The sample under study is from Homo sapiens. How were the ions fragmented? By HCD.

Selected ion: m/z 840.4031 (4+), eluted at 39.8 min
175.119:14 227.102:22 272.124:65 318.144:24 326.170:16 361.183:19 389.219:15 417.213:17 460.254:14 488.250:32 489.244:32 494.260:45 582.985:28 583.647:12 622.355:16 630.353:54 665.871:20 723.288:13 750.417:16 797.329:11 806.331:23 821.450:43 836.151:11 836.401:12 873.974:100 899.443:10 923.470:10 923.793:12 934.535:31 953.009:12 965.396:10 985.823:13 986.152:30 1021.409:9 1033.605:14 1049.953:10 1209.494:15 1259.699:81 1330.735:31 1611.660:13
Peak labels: 494.260: y4 | 622.355: y5 | 750.417: y6 | 821.450: y7 | 934.535: y8 | 1033.605: y9 | 1259.699: y11 | 630.353: y11²⁺ | 1330.735: y12 | 665.871: y12²⁺ | 873.974: y16²⁺ | 582.985: y16³⁺ | 953.009: y18²⁺ | 836.151: parent-NH3⁴⁺ | 227.102: int PE | 318.144: int PGY | 326.170: int PEV | 389.219: int KPY | 417.213: int PGYV | 488.250: int PGYVA | 836.401: parent-NH3⁴⁺ M+1
Top candidate: SKMEQNGIM[+15.9949]STAC[+57.0215]GTPGYVAPEVLAQKPYSK (45%); SKM[+15.9949]EQNGIMSTAC[+57.0215]GTPGYVAPEVLAQKPYSK (40%)
Precursor neutral mass: 3357.583 Da